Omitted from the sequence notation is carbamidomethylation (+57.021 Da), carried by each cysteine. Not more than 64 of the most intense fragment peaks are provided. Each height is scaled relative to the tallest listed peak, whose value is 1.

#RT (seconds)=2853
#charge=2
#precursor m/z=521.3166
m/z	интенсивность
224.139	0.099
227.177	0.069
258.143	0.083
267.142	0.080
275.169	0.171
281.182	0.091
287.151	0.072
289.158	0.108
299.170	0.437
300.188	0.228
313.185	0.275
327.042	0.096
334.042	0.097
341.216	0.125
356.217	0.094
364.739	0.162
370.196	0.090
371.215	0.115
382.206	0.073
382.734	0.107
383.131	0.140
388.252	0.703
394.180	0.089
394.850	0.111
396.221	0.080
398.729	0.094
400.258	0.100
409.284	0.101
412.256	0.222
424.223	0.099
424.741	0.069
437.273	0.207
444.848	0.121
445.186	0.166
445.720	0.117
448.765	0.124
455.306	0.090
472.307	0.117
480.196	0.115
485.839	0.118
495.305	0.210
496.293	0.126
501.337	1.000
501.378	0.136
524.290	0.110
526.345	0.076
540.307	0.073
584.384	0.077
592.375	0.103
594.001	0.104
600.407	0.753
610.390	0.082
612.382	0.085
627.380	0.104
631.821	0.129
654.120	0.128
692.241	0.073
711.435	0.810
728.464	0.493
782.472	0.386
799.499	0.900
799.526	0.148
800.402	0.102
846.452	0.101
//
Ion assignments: 275.17 y2 | 388.25 y3 | 501.34 y4 | 600.41 y5 | 728.46 y6 | 364.74 y6^2 | 799.50 y7 | 400.26 y7^2 | 258.14 y2-NH3 | 711.44 y6-NH3 | 356.22 y6-NH3^2 | 782.47 y7-NH3 | 424.22 b4-H2O | 299.17 int. AQV | 313.19 int. LAQ | 341.22 int. QVL | 412.26 int. LAQV
Putative peptide: ELAQVLLQK - 99%
Mods: none; Elemental formula: C47H84N12O14; Calculated monoisotopic mass: 1040.6230 Da; Error: -4.2 ppm; Cleavages seen: 6 of 8; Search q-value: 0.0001; Protein match: MMAA protein (MMAA, A6QQI8); Position in protein: 119-127; Taxon: Bos taurus; Residues whose order the peaks leave open: E1-L2, Q8-K9

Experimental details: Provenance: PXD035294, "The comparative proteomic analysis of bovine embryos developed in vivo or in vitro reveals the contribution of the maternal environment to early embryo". The sample was taken from Bos taurus. Digested with trypsin. The instrument used was timsTOF.